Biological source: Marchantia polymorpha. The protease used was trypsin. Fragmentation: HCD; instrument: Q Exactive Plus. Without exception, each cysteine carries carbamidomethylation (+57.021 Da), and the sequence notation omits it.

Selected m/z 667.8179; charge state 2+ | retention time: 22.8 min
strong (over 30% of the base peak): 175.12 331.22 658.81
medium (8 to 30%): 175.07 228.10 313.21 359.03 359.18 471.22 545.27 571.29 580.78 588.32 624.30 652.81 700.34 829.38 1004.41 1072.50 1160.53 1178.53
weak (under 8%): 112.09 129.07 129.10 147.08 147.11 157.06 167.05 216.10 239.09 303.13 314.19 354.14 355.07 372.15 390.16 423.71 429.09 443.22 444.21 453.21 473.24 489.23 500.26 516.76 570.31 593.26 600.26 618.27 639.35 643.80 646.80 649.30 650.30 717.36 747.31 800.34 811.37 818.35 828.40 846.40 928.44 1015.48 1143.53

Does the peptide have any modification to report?
No, none.

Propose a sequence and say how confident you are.
SSAGSVEEAADRR 99%

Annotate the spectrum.
* 175.12 = y(1)
* 331.22 = y(2)
* 588.32 = y(5)
* 717.36 = y(6)
* 359.18 = y(6)(2+)
* 846.40 = y(7)
* 423.71 = y(7)(2+)
* 473.24 = y(8)(2+)
* 516.76 = y(9)(2+)
* 545.27 = y(10)(2+)
* 580.78 = y(11)(2+)
* 624.30 = y(12)(2+)
* 175.07 = b(2)
* 303.13 = b(4)
* 390.16 = b(5)
* 489.23 = b(6)
* 618.27 = b(7)
* 747.31 = b(8)
* 818.35 = b(9)
* 1004.41 = b(11)
* 313.21 = y(2)-H2O
* 314.19 = y(2)-NH3
* 500.26 = y(4)-NH3
* 570.31 = y(5)-H2O
* 571.29 = y(5)-NH3
* 700.34 = y(6)-NH3
* 828.40 = y(7)-H2O
* 829.38 = y(7)-NH3
* 928.44 = y(8)-NH3
* 1015.48 = y(9)-NH3
* 1072.50 = y(10)-NH3
* 1143.53 = y(11)-NH3
* 157.06 = b(2)-H2O
* 228.10 = b(3)-H2O
* 372.15 = b(5)-H2O
* 471.22 = b(6)-H2O
* 600.26 = b(7)-H2O
* 800.34 = b(9)-H2O
* 147.08 = a(2)
* 658.81 = precursor-H2O(2+)
* 129.07 = int. AG
* 216.10 = int. SAG
* 112.09 = immonium R-NH3

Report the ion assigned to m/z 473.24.
The m/z 473.24 peak is y(8)(2+), meaning the last 8 residues (VEEAADRR), charge 2+.